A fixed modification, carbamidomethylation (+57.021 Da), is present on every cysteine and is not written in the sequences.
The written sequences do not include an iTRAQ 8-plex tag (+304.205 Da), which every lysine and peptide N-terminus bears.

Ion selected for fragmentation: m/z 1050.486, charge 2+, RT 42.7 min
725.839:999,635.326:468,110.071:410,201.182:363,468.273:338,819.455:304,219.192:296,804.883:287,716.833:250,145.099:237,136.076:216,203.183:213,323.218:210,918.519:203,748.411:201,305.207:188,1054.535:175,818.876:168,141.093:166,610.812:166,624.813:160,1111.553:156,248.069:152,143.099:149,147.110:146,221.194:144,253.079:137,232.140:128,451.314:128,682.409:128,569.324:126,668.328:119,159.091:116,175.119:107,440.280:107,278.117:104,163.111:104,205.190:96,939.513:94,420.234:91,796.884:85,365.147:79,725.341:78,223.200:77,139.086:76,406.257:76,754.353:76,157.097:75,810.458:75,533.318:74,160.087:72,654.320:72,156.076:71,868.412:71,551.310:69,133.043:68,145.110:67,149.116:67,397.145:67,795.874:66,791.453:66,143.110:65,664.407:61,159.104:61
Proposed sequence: YTIQEDGHSDWVSCV
Assignment confidence: 99%
Modifications: only the fixed ones
Elemental formula: C84[13C]7H134N23[15N]O31S
Monoisotopic mass: 2098.9573 Da
Matched intensity: 41%
Backbone bonds with an ion: 13 of 14
Measured neutral mass: 2098.957 Da
Termini: one end was not made by the enzyme
Interpreted peaks: 110.071: immonium H, 133.043: immonium C(cam), 136.076: immonium Y, 159.091: immonium W, 278.117: y2+, 365.147: y3+, 397.145: internal DGHS, 440.280: a1+, 468.273: b1+, 551.310: b2-H2O+, 569.324: b2+, 624.813: b8++, 664.407: b3-H2O+, 668.328: b9++, 682.409: b3+, 716.833: b10-H2O++, 725.839: b10++, 810.458: b4+, 818.876: b11++, 868.412: b12++, 939.513: b5+, 1054.535: b6+, 1111.553: b7+

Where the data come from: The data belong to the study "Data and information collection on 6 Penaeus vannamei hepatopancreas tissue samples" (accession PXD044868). The specimen is from Penaeus vannamei. Conditions of this sample: material: hepatopancreas; treatment: white spot syndrome virus infection; time: 12 h post infection. The protease used was trypsin. MS instrument: Q Exactive HF.